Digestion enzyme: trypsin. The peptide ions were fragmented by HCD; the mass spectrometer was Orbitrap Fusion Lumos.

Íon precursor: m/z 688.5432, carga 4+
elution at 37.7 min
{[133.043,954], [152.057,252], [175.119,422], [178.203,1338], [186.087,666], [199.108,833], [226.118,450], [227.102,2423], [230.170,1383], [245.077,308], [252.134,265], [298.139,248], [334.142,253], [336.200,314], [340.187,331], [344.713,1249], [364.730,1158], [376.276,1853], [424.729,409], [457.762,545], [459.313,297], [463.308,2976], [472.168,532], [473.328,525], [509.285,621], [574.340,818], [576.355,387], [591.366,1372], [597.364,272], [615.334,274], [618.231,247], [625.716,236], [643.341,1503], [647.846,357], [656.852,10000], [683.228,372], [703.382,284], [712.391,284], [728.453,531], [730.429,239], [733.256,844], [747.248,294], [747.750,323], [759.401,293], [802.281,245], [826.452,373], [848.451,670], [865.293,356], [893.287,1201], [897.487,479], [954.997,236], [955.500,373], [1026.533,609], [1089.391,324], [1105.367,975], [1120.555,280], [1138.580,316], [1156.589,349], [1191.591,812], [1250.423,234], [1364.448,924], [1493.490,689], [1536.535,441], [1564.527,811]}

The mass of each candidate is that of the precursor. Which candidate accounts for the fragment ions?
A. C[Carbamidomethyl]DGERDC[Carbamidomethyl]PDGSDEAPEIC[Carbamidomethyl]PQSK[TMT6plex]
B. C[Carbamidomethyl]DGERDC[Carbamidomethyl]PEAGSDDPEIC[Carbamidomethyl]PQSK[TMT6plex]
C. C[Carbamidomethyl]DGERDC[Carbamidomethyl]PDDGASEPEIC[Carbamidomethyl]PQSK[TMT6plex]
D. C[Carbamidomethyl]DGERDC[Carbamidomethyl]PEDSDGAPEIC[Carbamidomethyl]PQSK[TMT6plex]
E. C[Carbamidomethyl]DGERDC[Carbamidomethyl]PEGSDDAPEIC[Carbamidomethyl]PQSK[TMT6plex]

Choice A (C[Carbamidomethyl]DGERDC[Carbamidomethyl]PDGSDEAPEIC[Carbamidomethyl]PQSK[TMT6plex]).

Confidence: 0.99
Peaks accounted for: 463.31 is y2, 376.28 is y1, 230.17 is whole tag, 591.37 is y3, 344.71 is y4^2+, 893.29 is b7, 1105.37 is b9, 133.04 is a1, 1364.45 is b12, 733.26 is b6, 574.34 is y3-NH3, 1564.53 is b14, 1493.49 is b13, 848.45 is y5, 472.17 is PDGSD internal, 1536.54 is a14, 424.73 is y5^2+, 865.29 is a7, 340.19 is PEI internal, 747.75 is b13^2+ isotope, 336.20 is y4-NH3^2+, 747.25 is b13^2+, 298.14 is EAP internal, 618.23 is b5